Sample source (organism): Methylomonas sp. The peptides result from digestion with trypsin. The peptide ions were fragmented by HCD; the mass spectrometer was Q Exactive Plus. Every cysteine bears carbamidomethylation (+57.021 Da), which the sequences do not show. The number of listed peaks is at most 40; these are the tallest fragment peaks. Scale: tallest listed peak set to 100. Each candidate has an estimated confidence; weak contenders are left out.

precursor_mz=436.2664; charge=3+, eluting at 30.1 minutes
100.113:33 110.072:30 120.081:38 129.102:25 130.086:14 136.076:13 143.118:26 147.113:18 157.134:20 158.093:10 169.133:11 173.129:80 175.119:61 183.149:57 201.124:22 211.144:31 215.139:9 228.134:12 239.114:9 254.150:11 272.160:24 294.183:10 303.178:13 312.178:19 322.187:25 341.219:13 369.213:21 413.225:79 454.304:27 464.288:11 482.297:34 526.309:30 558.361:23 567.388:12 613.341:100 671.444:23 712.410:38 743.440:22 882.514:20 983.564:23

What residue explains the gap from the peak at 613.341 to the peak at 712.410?
Observed 99.069, residue mass 99.068, matched to valine (V).

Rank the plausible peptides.
LPLTGLVSITHR
Estimated confidence: 99%

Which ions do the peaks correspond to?
immonium H (110.072), y1-17 (158.093), int. SI-28 (173.129), y1 (175.119), a2 (183.149), int. SI (201.124), b2 (211.144), int. LT (215.139), int. TH (239.114), int. LTG-18 (254.150), int. LTG (272.160), y2 (312.178), int. PLTG (369.213), y3 (413.225), a5 (454.304), b5-18 (464.288), b5 (482.297), y4 (526.309), y5 (613.341), y6 (712.410), y8 (882.514), y9 (983.564)

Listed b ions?
b2 and b5.

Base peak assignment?
Peak at m/z 613.341, assigned y5: the last 5 residues (SITHR), charge 1+.